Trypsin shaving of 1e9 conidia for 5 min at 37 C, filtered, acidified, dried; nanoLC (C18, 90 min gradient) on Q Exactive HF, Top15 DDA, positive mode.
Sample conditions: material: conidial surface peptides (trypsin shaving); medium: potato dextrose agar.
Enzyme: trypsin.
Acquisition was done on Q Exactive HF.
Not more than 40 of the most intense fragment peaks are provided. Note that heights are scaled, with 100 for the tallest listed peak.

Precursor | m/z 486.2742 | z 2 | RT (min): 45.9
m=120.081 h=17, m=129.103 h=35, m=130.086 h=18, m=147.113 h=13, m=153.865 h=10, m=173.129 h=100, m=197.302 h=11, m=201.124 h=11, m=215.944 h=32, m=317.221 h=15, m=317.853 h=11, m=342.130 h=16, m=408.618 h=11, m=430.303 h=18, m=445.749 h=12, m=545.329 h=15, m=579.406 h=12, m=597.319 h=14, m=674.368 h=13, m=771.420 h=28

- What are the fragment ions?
  - y_1, 147.113
- y_3, 317.221
- y_4, 430.303
- y_5, 545.329
- y_6, 674.368
- y_7, 771.420
- b_2, 201.124
- y_1-H2O, 129.103
- y_1-NH3, 130.086
- a_2, 173.129
- internal-PED, 342.130

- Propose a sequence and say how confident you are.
  #1 SIPEDLGLK [high, 99%]

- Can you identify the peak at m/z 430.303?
  The identity of the m/z 430.303 peak is y_4: the last 4 residues (LGLK), charge 1+.